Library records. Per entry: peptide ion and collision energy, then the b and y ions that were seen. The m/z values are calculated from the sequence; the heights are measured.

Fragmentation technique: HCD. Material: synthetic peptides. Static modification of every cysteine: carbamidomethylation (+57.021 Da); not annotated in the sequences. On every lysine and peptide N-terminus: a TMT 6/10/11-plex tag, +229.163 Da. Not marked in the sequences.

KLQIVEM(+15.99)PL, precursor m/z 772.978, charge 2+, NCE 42
229.1547;100 = y2,471.3311;86 = b4(2+),585.3865;67 = b6(2+),520.8652;65 = b5(2+),
828.5707;44 = b3,587.4281;32 = b1,941.6548;21 = b4,700.5121;17 = b2,
1040.7233;14 = b5,1169.7659;14 = b6,376.1901;3 = y3

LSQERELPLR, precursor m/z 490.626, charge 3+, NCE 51
175.1190;100 = y1,343.2543;43 = b1,385.2558;34 = y3,422.2479;34 = b5(2+),
430.2863;34 = b2,498.3398;19 = y4,558.3448;18 = b3,486.7692;16 = b6(2+),
687.3875;15 = b4,627.3824;10 = y5,288.2030;8 = y2,193.1315;4 = y3(2+),
392.2454;2 = y6(2+)

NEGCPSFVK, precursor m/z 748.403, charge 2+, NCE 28
376.2757;100 = y1,806.4974;98 = y5,690.3079;86 = b4,473.2557;66 = b2,
344.2131;45 = b1,475.3441;31 = y2,1023.5494;30 = y7,530.2772;22 = b3,
1120.5294;18 = b8,622.4125;15 = y3,1021.4611;14 = b7,1152.5920;12 = y8,
874.3926;11 = b6,709.4446;10 = y4,966.5280;8 = y6,787.3606;2 = b5

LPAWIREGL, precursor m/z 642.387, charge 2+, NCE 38
941.5203;100 = y8,343.2543;73 = b1,697.4235;20 = b4,511.3441;14 = b3,
483.8080;12 = b6(2+),810.5075;7 = b5,773.4304;5 = y6,844.4676;5 = y7,
474.2671;4 = y4,548.3292;4 = b7(2+),132.1019;3 = y1,189.1234;3 = y2,
587.3511;3 = y5,471.2638;2 = y8(2+),576.8400;2 = b8(2+)

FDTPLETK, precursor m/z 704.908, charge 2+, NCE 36
492.2656;100 = b2,816.5028;62 = y5,917.5505;42 = y6,593.3132;38 = b3,
477.3234;31 = y2,376.2757;22 = y1,1032.5775;18 = y7,377.2386;17 = b1,
606.3660;17 = y3,932.4927;16 = b6,803.4501;10 = b5,1033.5403;9 = b7,
719.4501;6 = y4

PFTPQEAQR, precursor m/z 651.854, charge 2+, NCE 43
575.3391;100 = b3,175.1190;99 = y1,474.2914;62 = b2,374.2146;58 = y3,
728.3686;47 = y6,800.4504;22 = b5,929.4930;16 = b6,303.1775;12 = y2,
503.2572;8 = y4,829.4163;8 = y7,976.4847;8 = y8,1000.5301;5 = b7,
327.2230;4 = b1,316.1616;3 = y5(2+),631.3158;3 = y5

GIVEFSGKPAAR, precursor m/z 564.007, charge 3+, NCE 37
638.8869;100 = b8(2+),628.3867;80 = b4,175.1190;67 = y1,531.8165;66 = y8(2+),
758.4504;48 = b11(2+),400.2757;42 = b2,499.3441;39 = b3,645.8720;39 = y10(2+),
414.2459;38 = y4,722.9318;35 = b10(2+),287.1917;20 = b1,596.3378;16 = y9(2+),
915.5573;16 = y7,1191.6683;15 = y9,775.4551;14 = b5,1062.6257;14 = y8,
702.4141;12 = y11(2+),414.7663;11 = y6(2+),458.2823;10 = y7(2+),828.5253;9 = y6,
862.4872;7 = b6,246.1561;6 = y2,386.2556;5 = y5(2+),919.5087;5 = b7,
1290.7367;5 = y10,687.4133;4 = b9(2+),317.1932;2 = y3,771.5038;2 = y5

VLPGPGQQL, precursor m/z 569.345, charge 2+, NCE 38
596.3969;100 = b4,442.3227;77 = b2,329.2386;33 = b1,750.4711;16 = b6,
878.5297;12 = b7,260.1605;6 = y2,132.1019;4 = y1,539.3754;4 = b3,
542.2933;4 = y5,696.3675;4 = y7

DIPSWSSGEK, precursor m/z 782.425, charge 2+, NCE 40
345.1971;100 = b1,458.2812;19 = b2,376.2757;14 = y1,736.4039;9 = y5,
649.3718;8 = y4,1106.5680;7 = y8,562.3398;6 = y3,642.3660;4 = b4,
505.3183;3 = y2,555.3340;3 = b3,922.4832;3 = y6,1009.5152;2 = y7,
828.4453;1 = b5

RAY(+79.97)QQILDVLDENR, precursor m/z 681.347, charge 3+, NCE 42
478.7313;100 = b5(2+),418.2045;49 = y3,649.3288;40 = b8(2+),289.1619;39 = y2,
745.3839;37 = y6,860.4108;35 = y7,414.7020;34 = b4(2+),175.1190;29 = y1,
973.4949;29 = y8,956.4553;23 = b5,646.3155;22 = y5,535.2733;20 = b6(2+),
533.2314;18 = y4,828.3967;16 = b4,350.6727;15 = b3(2+),386.2713;8 = b1,
700.3381;8 = b3,193.6393;7 = b1(2+),229.1579;5 = b2(2+),591.8153;5 = b7(2+),
1069.5393;5 = b6,1086.5790;5 = y9,1297.6503;5 = b8,457.3084;3 = b2